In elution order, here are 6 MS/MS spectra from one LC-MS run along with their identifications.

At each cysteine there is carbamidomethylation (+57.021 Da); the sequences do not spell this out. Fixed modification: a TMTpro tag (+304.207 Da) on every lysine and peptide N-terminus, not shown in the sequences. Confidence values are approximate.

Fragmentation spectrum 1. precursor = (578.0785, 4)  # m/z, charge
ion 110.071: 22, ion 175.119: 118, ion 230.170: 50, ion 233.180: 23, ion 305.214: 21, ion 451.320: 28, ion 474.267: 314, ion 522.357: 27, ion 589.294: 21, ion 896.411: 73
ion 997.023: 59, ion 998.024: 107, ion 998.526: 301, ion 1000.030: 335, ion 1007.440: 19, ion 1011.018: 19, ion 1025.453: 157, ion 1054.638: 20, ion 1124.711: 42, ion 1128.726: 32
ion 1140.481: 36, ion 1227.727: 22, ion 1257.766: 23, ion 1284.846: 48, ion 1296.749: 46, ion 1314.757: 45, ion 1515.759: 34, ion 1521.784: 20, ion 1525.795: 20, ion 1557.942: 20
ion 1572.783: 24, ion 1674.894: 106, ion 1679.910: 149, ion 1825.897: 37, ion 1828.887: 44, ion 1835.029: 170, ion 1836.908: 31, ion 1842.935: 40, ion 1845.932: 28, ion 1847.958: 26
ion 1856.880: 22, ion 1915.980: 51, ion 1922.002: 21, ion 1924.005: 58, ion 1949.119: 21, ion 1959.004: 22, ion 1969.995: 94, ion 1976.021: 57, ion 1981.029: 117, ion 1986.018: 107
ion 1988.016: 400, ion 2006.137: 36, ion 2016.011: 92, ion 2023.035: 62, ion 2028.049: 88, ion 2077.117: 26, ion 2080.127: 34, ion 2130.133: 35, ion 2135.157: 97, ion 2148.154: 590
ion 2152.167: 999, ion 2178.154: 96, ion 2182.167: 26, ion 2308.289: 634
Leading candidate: KKDEGSYDLGER - firm, 99%
Ions assigned:
ion 110.071: 22 <n/a>, ion 175.119: 118 <y1>, ion 230.170: 50 <n/a>, ion 233.180: 23 <n/a>, ion 305.214: 21 <whole tag>, ion 451.320: 28 <n/a>, ion 474.267: 314 <y4>, ion 522.357: 27 <n/a>, ion 589.294: 21 <y5>, ion 896.411: 73 <y8>
ion 997.023: 59 <n/a>, ion 998.024: 107 <n/a>, ion 998.526: 301 <n/a>, ion 1000.030: 335 <n/a>, ion 1007.440: 19 <y9-H2O>, ion 1011.018: 19 <n/a>, ion 1025.453: 157 <y9>, ion 1054.638: 20 <n/a>, ion 1124.711: 42 <n/a>, ion 1128.726: 32 <n/a>
ion 1140.481: 36 <y10>, ion 1227.727: 22 <n/a>, ion 1257.766: 23 <n/a>, ion 1284.846: 48 <b3>, ion 1296.749: 46 <n/a>, ion 1314.757: 45 <n/a>, ion 1515.759: 34 <n/a>, ion 1521.784: 20 <n/a>, ion 1525.795: 20 <n/a>, ion 1557.942: 20 <b6>
ion 1572.783: 24 <y11>, ion 1674.894: 106 <n/a>, ion 1679.910: 149 <n/a>, ion 1825.897: 37 <n/a>, ion 1828.887: 44 <n/a>, ion 1835.029: 170 <n/a>, ion 1836.908: 31 <n/a>, ion 1842.935: 40 <n/a>, ion 1845.932: 28 <n/a>, ion 1847.958: 26 <n/a>
ion 1856.880: 22 <n/a>, ion 1915.980: 51 <n/a>, ion 1922.002: 21 <n/a>, ion 1924.005: 58 <n/a>, ion 1949.119: 21 <b9>, ion 1959.004: 22 <n/a>, ion 1969.995: 94 <n/a>, ion 1976.021: 57 <n/a>, ion 1981.029: 117 <n/a>, ion 1986.018: 107 <n/a>
ion 1988.016: 400 <n/a>, ion 2006.137: 36 <b10>, ion 2016.011: 92 <n/a>, ion 2023.035: 62 <n/a>, ion 2028.049: 88 <n/a>, ion 2077.117: 26 <n/a>, ion 2080.127: 34 <n/a>, ion 2130.133: 35 <n/a>, ion 2135.157: 97 <n/a>, ion 2148.154: 590 <n/a>
ion 2152.167: 999 <n/a>, ion 2178.154: 96 <n/a>, ion 2182.167: 26 <n/a>, ion 2308.289: 634 <n/a>

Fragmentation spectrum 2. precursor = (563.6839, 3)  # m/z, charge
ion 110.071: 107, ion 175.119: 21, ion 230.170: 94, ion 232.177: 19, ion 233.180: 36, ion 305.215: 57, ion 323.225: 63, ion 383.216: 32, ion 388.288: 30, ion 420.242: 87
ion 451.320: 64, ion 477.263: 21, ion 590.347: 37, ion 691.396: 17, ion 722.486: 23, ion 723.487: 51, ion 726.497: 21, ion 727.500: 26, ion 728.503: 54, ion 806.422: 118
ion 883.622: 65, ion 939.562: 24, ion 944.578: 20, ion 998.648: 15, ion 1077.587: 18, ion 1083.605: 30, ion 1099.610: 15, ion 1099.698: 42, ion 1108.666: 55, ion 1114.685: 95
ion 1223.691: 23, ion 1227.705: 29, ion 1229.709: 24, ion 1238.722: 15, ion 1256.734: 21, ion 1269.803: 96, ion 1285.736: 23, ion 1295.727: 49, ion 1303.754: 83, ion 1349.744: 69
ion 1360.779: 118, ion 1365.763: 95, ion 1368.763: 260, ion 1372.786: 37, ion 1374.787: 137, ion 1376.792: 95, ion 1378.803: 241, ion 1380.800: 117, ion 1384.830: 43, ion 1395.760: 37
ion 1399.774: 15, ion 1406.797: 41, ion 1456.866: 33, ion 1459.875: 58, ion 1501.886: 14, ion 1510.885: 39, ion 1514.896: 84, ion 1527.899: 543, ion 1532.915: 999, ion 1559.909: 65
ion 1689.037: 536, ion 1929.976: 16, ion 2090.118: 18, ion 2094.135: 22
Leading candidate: DGITDKK - good, 90%
Ions assigned:
ion 110.071: 107 <n/a>, ion 175.119: 21 <n/a>, ion 230.170: 94 <n/a>, ion 232.177: 19 <n/a>, ion 233.180: 36 <n/a>, ion 305.215: 57 <whole tag>, ion 323.225: 63 <n/a>, ion 383.216: 32 <n/a>, ion 388.288: 30 <n/a>, ion 420.242: 87 <b1>
ion 451.320: 64 <y1>, ion 477.263: 21 <b2>, ion 590.347: 37 <b3>, ion 691.396: 17 <b4>, ion 722.486: 23 <n/a>, ion 723.487: 51 <n/a>, ion 726.497: 21 <n/a>, ion 727.500: 26 <n/a>, ion 728.503: 54 <n/a>, ion 806.422: 118 <b5>
ion 883.622: 65 <y2>, ion 939.562: 24 <n/a>, ion 944.578: 20 <n/a>, ion 998.648: 15 <y3>, ion 1077.587: 18 <n/a>, ion 1083.605: 30 <n/a>, ion 1099.610: 15 <n/a>, ion 1099.698: 42 <y4>, ion 1108.666: 55 <n/a>, ion 1114.685: 95 <n/a>
ion 1223.691: 23 <n/a>, ion 1227.705: 29 <n/a>, ion 1229.709: 24 <n/a>, ion 1238.722: 15 <b6>, ion 1256.734: 21 <n/a>, ion 1269.803: 96 <y6>, ion 1285.736: 23 <n/a>, ion 1295.727: 49 <n/a>, ion 1303.754: 83 <n/a>, ion 1349.744: 69 <n/a>
ion 1360.779: 118 <n/a>, ion 1365.763: 95 <n/a>, ion 1368.763: 260 <n/a>, ion 1372.786: 37 <n/a>, ion 1374.787: 137 <n/a>, ion 1376.792: 95 <n/a>, ion 1378.803: 241 <n/a>, ion 1380.800: 117 <n/a>, ion 1384.830: 43 <n/a>, ion 1395.760: 37 <n/a>
ion 1399.774: 15 <n/a>, ion 1406.797: 41 <n/a>, ion 1456.866: 33 <n/a>, ion 1459.875: 58 <n/a>, ion 1501.886: 14 <n/a>, ion 1510.885: 39 <n/a>, ion 1514.896: 84 <n/a>, ion 1527.899: 543 <n/a>, ion 1532.915: 999 <n/a>, ion 1559.909: 65 <n/a>
ion 1689.037: 536 <p>, ion 1929.976: 16 <n/a>, ion 2090.118: 18 <n/a>, ion 2094.135: 22 <n/a>

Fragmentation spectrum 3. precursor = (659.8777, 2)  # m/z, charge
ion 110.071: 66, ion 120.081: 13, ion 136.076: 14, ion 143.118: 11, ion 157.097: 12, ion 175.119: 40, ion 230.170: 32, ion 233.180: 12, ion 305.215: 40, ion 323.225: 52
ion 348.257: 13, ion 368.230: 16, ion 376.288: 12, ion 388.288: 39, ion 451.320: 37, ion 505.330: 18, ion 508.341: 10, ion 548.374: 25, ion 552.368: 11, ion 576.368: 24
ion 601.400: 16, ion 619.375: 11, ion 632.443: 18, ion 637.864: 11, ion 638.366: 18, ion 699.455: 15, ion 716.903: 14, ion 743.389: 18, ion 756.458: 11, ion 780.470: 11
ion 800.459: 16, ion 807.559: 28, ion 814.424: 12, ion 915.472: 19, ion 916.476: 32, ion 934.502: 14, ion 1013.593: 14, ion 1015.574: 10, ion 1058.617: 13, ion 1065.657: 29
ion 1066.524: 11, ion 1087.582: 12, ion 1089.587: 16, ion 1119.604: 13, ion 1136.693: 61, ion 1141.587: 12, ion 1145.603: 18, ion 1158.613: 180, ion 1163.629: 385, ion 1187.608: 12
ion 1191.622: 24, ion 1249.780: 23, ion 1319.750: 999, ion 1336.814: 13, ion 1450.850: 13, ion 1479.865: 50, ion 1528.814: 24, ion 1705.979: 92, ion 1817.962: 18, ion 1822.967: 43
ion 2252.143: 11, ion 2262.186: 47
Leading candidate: VTAPCTPLR - good, 90%
Ions assigned:
ion 110.071: 66 <n/a>, ion 120.081: 13 <n/a>, ion 136.076: 14 <n/a>, ion 143.118: 11 <n/a>, ion 157.097: 12 <n/a>, ion 175.119: 40 <y1>, ion 230.170: 32 <n/a>, ion 233.180: 12 <n/a>, ion 305.215: 40 <whole tag>, ion 323.225: 52 <n/a>
ion 348.257: 13 <n/a>, ion 368.230: 16 <y3-NH3>, ion 376.288: 12 <a1>, ion 388.288: 39 <n/a>, ion 451.320: 37 <n/a>, ion 505.330: 18 <b2>, ion 508.341: 10 <n/a>, ion 548.374: 25 <a3>, ion 552.368: 11 <n/a>, ion 576.368: 24 <b3>
ion 601.400: 16 <n/a>, ion 619.375: 11 <n/a>, ion 632.443: 18 <n/a>, ion 637.864: 11 <n/a>, ion 638.366: 18 <n/a>, ion 699.455: 15 <n/a>, ion 716.903: 14 <n/a>, ion 743.389: 18 <y6>, ion 756.458: 11 <n/a>, ion 780.470: 11 <n/a>
ion 800.459: 16 <n/a>, ion 807.559: 28 <n/a>, ion 814.424: 12 <y7>, ion 915.472: 19 <y8>, ion 916.476: 32 <n/a>, ion 934.502: 14 <b6>, ion 1013.593: 14 <n/a>, ion 1015.574: 10 <n/a>, ion 1058.617: 13 <n/a>, ion 1065.657: 29 <n/a>
ion 1066.524: 11 <n/a>, ion 1087.582: 12 <n/a>, ion 1089.587: 16 <n/a>, ion 1119.604: 13 <n/a>, ion 1136.693: 61 <n/a>, ion 1141.587: 12 <n/a>, ion 1145.603: 18 <n/a>, ion 1158.613: 180 <n/a>, ion 1163.629: 385 <n/a>, ion 1187.608: 12 <n/a>
ion 1191.622: 24 <n/a>, ion 1249.780: 23 <n/a>, ion 1319.750: 999 <n/a>, ion 1336.814: 13 <n/a>, ion 1450.850: 13 <n/a>, ion 1479.865: 50 <n/a>, ion 1528.814: 24 <n/a>, ion 1705.979: 92 <n/a>, ion 1817.962: 18 <n/a>, ion 1822.967: 43 <n/a>
ion 2252.143: 11 <n/a>, ion 2262.186: 47 <n/a>

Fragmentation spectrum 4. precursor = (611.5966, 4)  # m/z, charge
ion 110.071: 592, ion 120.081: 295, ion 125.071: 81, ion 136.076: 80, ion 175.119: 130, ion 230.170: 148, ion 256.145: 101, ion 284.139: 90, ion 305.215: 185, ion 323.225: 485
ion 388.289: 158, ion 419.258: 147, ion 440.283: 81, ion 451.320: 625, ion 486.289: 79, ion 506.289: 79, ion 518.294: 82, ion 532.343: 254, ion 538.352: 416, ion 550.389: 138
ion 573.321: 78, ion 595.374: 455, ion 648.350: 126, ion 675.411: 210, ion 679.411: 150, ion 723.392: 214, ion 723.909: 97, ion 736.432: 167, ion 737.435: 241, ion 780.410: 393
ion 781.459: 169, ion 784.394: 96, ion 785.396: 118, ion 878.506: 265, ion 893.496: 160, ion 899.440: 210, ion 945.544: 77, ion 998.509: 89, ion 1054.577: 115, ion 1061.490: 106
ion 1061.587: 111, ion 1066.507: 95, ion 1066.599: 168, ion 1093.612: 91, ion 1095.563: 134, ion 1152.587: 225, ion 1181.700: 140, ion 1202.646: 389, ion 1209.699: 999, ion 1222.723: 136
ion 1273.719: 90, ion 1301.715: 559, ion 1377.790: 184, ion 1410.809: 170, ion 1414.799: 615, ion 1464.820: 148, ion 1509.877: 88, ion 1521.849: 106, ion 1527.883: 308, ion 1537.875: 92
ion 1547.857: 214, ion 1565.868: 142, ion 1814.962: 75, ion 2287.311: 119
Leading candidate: EVDEKPASTPWGSK - firm, 99%
Ions assigned:
ion 110.071: 592 <n/a>, ion 120.081: 295 <n/a>, ion 125.071: 81 <n/a>, ion 136.076: 80 <n/a>, ion 175.119: 130 <n/a>, ion 230.170: 148 <n/a>, ion 256.145: 101 <n/a>, ion 284.139: 90 <n/a>, ion 305.215: 185 <whole tag>, ion 323.225: 485 <n/a>
ion 388.289: 158 <n/a>, ion 419.258: 147 <n/a>, ion 440.283: 81 <n/a>, ion 451.320: 625 <y1>, ion 486.289: 79 <n/a>, ion 506.289: 79 <n/a>, ion 518.294: 82 <n/a>, ion 532.343: 254 <n/a>, ion 538.352: 416 <y2>, ion 550.389: 138 <n/a>
ion 573.321: 78 <n/a>, ion 595.374: 455 <y3>, ion 648.350: 126 <b3>, ion 675.411: 210 <n/a>, ion 679.411: 150 <n/a>, ion 723.392: 214 <n/a>, ion 723.909: 97 <b8-H2O^2>, ion 736.432: 167 <n/a>, ion 737.435: 241 <n/a>, ion 780.410: 393 <n/a>
ion 781.459: 169 <y4>, ion 784.394: 96 <n/a>, ion 785.396: 118 <n/a>, ion 878.506: 265 <y5>, ion 893.496: 160 <n/a>, ion 899.440: 210 <n/a>, ion 945.544: 77 <n/a>, ion 998.509: 89 <n/a>, ion 1054.577: 115 <n/a>, ion 1061.490: 106 <n/a>
ion 1061.587: 111 <n/a>, ion 1066.507: 95 <n/a>, ion 1066.599: 168 <n/a>, ion 1093.612: 91 <n/a>, ion 1095.563: 134 <n/a>, ion 1152.587: 225 <n/a>, ion 1181.700: 140 <a5>, ion 1202.646: 389 <n/a>, ion 1209.699: 999 <b5>, ion 1222.723: 136 <n/a>
ion 1273.719: 90 <n/a>, ion 1301.715: 559 <n/a>, ion 1377.790: 184 <b7>, ion 1410.809: 170 <n/a>, ion 1414.799: 615 <n/a>, ion 1464.820: 148 <b8>, ion 1509.877: 88 <n/a>, ion 1521.849: 106 <n/a>, ion 1527.883: 308 <n/a>, ion 1537.875: 92 <a9>
ion 1547.857: 214 <b9-H2O>, ion 1565.868: 142 <b9>, ion 1814.962: 75 <n/a>, ion 2287.311: 119 <n/a>
Probably mixed in: NLFGPVNHEELTR (3+), giving 175.119 is y1 | 518.294 is y4 | 532.343 is b2 | 679.411 is b3 | 736.432 is b4 | 784.394 is y6

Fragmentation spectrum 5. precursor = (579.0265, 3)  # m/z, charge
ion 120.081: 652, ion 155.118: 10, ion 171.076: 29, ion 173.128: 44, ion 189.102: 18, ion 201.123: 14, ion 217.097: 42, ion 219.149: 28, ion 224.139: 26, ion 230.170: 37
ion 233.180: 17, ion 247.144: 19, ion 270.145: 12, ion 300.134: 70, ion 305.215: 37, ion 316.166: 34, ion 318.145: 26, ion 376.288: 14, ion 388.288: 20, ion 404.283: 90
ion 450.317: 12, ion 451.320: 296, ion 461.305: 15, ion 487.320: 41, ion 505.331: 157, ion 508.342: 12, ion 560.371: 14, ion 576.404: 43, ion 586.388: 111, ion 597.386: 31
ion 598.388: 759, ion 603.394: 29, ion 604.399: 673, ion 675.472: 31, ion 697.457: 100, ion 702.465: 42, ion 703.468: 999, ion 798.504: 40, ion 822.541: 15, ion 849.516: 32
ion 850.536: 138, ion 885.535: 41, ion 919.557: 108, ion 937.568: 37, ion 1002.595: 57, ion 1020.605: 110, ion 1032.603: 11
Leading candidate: VTVVFSTVFK - firm, 99%
Ions assigned:
ion 120.081: 652 <imm(F)>, ion 155.118: 10 <n/a>, ion 171.076: 29 <n/a>, ion 173.128: 44 <int(TV-CO)>, ion 189.102: 18 <n/a>, ion 201.123: 14 <int(TV)>, ion 217.097: 42 <n/a>, ion 219.149: 28 <int(VF-CO)>, ion 224.139: 26 <n/a>, ion 230.170: 37 <n/a>
ion 233.180: 17 <n/a>, ion 247.144: 19 <int(VF)>, ion 270.145: 12 <n/a>, ion 300.134: 70 <n/a>, ion 305.215: 37 <whole tag>, ion 316.166: 34 <n/a>, ion 318.145: 26 <n/a>, ion 376.288: 14 <a1>, ion 388.288: 20 <n/a>, ion 404.283: 90 <b1>
ion 450.317: 12 <n/a>, ion 451.320: 296 <y1>, ion 461.305: 15 <n/a>, ion 487.320: 41 <b2-H2O>, ion 505.331: 157 <b2>, ion 508.342: 12 <n/a>, ion 560.371: 14 <n/a>, ion 576.404: 43 <a3>, ion 586.388: 111 <b3-H2O>, ion 597.386: 31 <n/a>
ion 598.388: 759 <y2>, ion 603.394: 29 <n/a>, ion 604.399: 673 <b3>, ion 675.472: 31 <a4>, ion 697.457: 100 <y3>, ion 702.465: 42 <n/a>, ion 703.468: 999 <b4>, ion 798.504: 40 <y4>, ion 822.541: 15 <a5>, ion 849.516: 32 <n/a>
ion 850.536: 138 <b5>, ion 885.535: 41 <y5>, ion 919.557: 108 <b6-H2O>, ion 937.568: 37 <b6>, ion 1002.595: 57 <n/a>, ion 1020.605: 110 <b7-H2O>, ion 1032.603: 11 <y6>

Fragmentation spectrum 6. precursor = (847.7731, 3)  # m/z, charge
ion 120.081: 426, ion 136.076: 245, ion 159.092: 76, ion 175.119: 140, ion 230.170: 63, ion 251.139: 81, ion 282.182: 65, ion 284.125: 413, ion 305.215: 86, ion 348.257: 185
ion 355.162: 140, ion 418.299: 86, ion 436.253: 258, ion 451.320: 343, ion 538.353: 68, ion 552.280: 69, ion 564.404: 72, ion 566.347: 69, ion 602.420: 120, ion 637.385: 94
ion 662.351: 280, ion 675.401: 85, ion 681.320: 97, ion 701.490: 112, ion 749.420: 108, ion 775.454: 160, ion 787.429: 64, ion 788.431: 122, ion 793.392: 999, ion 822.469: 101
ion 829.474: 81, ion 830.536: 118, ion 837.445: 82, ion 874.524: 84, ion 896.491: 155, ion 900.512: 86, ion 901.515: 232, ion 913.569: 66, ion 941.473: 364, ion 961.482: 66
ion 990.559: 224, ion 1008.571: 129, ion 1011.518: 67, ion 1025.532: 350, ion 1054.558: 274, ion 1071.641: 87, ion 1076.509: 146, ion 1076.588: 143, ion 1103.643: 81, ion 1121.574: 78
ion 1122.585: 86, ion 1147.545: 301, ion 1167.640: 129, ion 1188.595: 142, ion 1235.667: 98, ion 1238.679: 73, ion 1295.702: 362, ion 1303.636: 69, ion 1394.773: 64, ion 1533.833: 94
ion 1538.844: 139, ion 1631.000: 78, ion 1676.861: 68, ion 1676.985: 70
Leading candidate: MPEMPADAVGALLFLEDYVR - firm, 99%
Ions assigned:
ion 120.081: 426 <imm(F)>, ion 136.076: 245 <imm(Y)>, ion 159.092: 76 <n/a>, ion 175.119: 140 <y1>, ion 230.170: 63 <n/a>, ion 251.139: 81 <n/a>, ion 282.182: 65 <n/a>, ion 284.125: 413 <int(PAD)>, ion 305.215: 86 <whole tag>, ion 348.257: 185 <n/a>
ion 355.162: 140 <int(PADA)>, ion 418.299: 86 <n/a>, ion 436.253: 258 <b1>, ion 451.320: 343 <n/a>, ion 538.353: 68 <n/a>, ion 552.280: 69 <y4>, ion 564.404: 72 <n/a>, ion 566.347: 69 <n/a>, ion 602.420: 120 <n/a>, ion 637.385: 94 <n/a>
ion 662.351: 280 <b3>, ion 675.401: 85 <n/a>, ion 681.320: 97 <y5>, ion 701.490: 112 <n/a>, ion 749.420: 108 <n/a>, ion 775.454: 160 <n/a>, ion 787.429: 64 <n/a>, ion 788.431: 122 <n/a>, ion 793.392: 999 <b4>, ion 822.469: 101 <n/a>
ion 829.474: 81 <n/a>, ion 830.536: 118 <n/a>, ion 837.445: 82 <n/a>, ion 874.524: 84 <n/a>, ion 896.491: 155 <n/a>, ion 900.512: 86 <n/a>, ion 901.515: 232 <n/a>, ion 913.569: 66 <n/a>, ion 941.473: 364 <y7>, ion 961.482: 66 <b6>
ion 990.559: 224 <n/a>, ion 1008.571: 129 <n/a>, ion 1011.518: 67 <n/a>, ion 1025.532: 350 <n/a>, ion 1054.558: 274 <y8>, ion 1071.641: 87 <n/a>, ion 1076.509: 146 <b7>, ion 1076.588: 143 <n/a>, ion 1103.643: 81 <n/a>, ion 1121.574: 78 <n/a>
ion 1122.585: 86 <n/a>, ion 1147.545: 301 <b8>, ion 1167.640: 129 <y9>, ion 1188.595: 142 <n/a>, ion 1235.667: 98 <n/a>, ion 1238.679: 73 <y10>, ion 1295.702: 362 <y11>, ion 1303.636: 69 <b10>, ion 1394.773: 64 <y12>, ion 1533.833: 94 <n/a>
ion 1538.844: 139 <n/a>, ion 1631.000: 78 <n/a>, ion 1676.861: 68 <n/a>, ion 1676.985: 70 <n/a>

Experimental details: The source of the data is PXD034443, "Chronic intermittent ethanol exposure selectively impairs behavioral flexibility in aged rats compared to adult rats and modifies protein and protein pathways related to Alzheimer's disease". Organism of origin: Rattus norvegicus. Recorded for this sample: material: hippocampus; time: young adult (8 weeks old at start); tmt mix: ethanol gavage and water gavage rats; fraction: 5. Enzyme: trypsin. Spectra were acquired on Q Exactive HF.